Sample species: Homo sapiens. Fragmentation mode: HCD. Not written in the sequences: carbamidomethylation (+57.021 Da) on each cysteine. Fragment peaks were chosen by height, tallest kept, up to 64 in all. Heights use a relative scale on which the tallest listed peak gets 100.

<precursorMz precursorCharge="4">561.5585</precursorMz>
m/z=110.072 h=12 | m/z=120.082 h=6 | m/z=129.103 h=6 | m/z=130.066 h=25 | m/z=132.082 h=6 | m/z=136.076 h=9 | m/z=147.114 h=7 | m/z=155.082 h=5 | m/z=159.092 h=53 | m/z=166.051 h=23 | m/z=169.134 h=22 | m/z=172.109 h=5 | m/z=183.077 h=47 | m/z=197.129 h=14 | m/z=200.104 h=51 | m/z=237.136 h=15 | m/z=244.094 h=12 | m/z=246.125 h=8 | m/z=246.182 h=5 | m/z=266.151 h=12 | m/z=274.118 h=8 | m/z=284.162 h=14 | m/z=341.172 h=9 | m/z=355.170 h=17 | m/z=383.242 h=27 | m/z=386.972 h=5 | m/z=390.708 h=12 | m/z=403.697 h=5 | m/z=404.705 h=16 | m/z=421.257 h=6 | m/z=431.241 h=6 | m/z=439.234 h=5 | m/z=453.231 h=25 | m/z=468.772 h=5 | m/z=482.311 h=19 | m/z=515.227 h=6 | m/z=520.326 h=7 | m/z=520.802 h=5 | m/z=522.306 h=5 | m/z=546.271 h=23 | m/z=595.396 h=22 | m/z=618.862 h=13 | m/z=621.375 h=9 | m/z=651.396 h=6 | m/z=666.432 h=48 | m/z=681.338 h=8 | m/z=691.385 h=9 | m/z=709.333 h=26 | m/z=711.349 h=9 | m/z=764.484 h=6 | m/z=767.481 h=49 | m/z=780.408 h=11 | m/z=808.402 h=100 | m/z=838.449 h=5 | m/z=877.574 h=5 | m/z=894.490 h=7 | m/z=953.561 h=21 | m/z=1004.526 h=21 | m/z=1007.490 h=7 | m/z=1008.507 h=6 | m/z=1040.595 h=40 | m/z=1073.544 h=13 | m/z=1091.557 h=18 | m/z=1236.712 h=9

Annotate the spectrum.
147.114  y1 +K
246.182  y2 +V
383.242  y3 +H
482.311  y4 +V
595.396  y5 +L
666.432  y6 +A
767.481  y7 +T
953.561  y8 +W
1040.595  y9 +S
520.802  y9(2+)
1236.712  y11 +PV
618.862  y11(2+)
200.104  b2 +AQ
129.103  y1-H2O
468.772  y8-NH3(2+)
183.077  b2-NH3
172.109  a2
169.134  internal-PV-CO
197.129  internal-PV
237.136  internal-VH
246.125  internal-SW-CO
266.151  internal-PVS-H2O
274.118  internal-SW
284.162  internal-PVS
421.257  internal-ALVH
431.241  internal-PPVH
515.227  internal-VHDY
546.271  internal-PPVHD
709.333  internal-PPVHDY
711.349  internal-PVHDYV
110.072  imm H
136.076  imm Y
159.092  imm W

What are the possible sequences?
AQPPVHDYVPVSWTALVHVK [99%]

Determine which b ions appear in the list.
b2.

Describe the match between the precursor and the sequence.
Calc. m/z 561.5547, error +6.7 ppm.